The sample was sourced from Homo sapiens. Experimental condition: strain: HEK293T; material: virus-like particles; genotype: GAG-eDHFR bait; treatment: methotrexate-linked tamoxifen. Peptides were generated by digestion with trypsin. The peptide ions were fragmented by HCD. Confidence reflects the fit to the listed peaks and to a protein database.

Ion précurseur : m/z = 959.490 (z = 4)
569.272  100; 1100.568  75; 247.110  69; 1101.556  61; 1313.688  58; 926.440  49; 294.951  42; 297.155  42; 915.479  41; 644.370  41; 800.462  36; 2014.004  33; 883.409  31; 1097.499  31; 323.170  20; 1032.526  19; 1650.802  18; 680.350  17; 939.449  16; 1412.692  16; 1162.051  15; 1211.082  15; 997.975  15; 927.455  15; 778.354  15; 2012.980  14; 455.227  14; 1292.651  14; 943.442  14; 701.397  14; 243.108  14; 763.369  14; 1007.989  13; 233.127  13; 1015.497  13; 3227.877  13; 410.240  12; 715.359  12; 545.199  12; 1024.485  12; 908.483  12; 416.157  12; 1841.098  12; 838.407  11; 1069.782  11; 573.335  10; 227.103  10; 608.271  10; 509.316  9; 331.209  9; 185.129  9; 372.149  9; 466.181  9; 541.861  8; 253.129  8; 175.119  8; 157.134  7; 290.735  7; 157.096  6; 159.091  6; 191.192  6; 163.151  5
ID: LAASWWVERPEDGELSSVPAQLVGGVGQDGVAELGVR as its M+1 isotope
Reliability: 65%
Also possible: LAASWWVERPEDGELSSVPAQ(deam)LVGGVGQDGVAELGVR (confidence 20%)
Protein: Immunoglobulin superfamily member 8 (IGSF8, Q969P0); Residues: 475-511; Organism: Homo sapiens
Fragment matches for the first candidate:
* 157.134 = a2
* 159.091 = imm. W
* 175.119 = y1
* 185.129 = b2
* 297.155 = int PAQ
* 331.209 = y3
* 410.240 = int PAQL
* 573.335 = y5
* 644.370 = y6
* 715.359 = b6
* 800.462 = y8
* 997.975 = b18-H2O++
* 1100.568 = y11
* 1313.688 = y14
* 2012.980 = b18